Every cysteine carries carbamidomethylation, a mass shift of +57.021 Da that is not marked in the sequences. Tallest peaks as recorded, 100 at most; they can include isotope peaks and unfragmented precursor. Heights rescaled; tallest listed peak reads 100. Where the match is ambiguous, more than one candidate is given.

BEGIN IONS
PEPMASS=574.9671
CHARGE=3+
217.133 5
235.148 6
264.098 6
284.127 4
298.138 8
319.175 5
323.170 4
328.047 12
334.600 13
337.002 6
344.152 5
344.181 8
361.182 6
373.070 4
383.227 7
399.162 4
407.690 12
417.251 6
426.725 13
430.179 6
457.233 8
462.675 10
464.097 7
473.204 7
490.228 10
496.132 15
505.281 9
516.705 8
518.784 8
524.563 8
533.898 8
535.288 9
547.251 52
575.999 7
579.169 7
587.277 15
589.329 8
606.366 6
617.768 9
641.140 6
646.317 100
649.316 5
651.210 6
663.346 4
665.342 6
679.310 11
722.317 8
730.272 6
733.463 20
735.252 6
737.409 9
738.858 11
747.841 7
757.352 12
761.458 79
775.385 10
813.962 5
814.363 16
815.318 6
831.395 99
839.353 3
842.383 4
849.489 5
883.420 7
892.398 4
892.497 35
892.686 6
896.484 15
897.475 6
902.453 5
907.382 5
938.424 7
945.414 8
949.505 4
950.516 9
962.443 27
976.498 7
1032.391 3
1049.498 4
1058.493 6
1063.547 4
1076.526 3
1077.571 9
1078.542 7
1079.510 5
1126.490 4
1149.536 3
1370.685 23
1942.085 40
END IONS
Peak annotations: 547.251 = y(4), 646.317 = y(5) +V, 831.395 = y(7) +GQ, 962.443 = y(8) +M, 535.288 = b(5), 761.458 = b(7) +LL, 892.497 = b(8) +M, 949.505 = b(9) +G, 1077.571 = b(10) +Q, 757.352 = y(6)-NH3, 814.363 = y(7)-NH3, 407.690 = y(7)-NH3^2, 945.414 = y(8)-NH3, 473.204 = y(8)-NH3^2, 1058.493 = y(9)-NH3, 733.463 = a(7)
Best match: KGVSYLLMGQVEENR
Certainty: high, 90%
PTMs: none; Formula: C74H123N21O24S; Monoisotopic mass: 1721.8771 Da; Intensity explained: 47%; Backbone bonds with an ion: 6 of 14; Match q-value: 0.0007; Species: Homo sapiens; Observed mass: 1721.879 Da

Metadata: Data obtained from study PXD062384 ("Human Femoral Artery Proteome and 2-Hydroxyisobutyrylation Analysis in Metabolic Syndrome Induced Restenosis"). Species sampled: Homo sapiens. The digest was prepared with trypsin. Acquisition instrument: timsTOF Pro. Note that fragments of known charge are reported as if singly charged.